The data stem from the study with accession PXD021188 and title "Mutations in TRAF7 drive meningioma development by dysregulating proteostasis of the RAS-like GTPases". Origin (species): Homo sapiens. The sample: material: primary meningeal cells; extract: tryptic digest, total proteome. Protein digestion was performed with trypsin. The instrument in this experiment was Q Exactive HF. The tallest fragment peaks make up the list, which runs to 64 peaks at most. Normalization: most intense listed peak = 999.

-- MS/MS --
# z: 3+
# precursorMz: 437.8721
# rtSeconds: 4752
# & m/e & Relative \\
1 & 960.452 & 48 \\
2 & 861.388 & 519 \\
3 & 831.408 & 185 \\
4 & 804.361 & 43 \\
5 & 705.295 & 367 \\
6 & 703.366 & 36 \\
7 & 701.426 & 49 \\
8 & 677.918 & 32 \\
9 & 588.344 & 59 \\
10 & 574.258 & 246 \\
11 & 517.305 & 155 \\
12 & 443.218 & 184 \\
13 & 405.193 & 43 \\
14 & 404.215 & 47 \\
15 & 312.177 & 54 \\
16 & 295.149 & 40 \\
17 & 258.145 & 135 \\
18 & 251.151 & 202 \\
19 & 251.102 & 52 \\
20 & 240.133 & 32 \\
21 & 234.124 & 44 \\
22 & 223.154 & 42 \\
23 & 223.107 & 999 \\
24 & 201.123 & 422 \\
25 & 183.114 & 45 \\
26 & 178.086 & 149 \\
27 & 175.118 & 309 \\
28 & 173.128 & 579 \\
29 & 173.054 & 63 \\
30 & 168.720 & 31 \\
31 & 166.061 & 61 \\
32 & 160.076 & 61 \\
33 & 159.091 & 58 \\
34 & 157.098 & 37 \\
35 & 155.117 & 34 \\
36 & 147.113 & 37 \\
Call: SYTVGVMMMHR
Reliability: 99%
Also possible: n/a
Elemental formula: C55H90N16O15S3
Calculated mass: 1310.5934 Da
Matched intensity: 75%
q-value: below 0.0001
Organism: Homo sapiens
Precursor neutral mass: 1310.594 Da
Fragment matches: 175.118 y1 | 312.177 y2 | 443.218 y3 | 574.258 y4 | 705.295 y5 | 804.361 y6 | 861.388 y7 | 960.452 y8 | 251.102 b2 | 295.149 y2-NH3 | 223.107 a2 | 157.098 internal VG | 173.128 internal TV-CO | 183.114 internal TV-H2O | 201.123 internal TV | 240.133 internal TVG-H2O | 258.145 internal TVG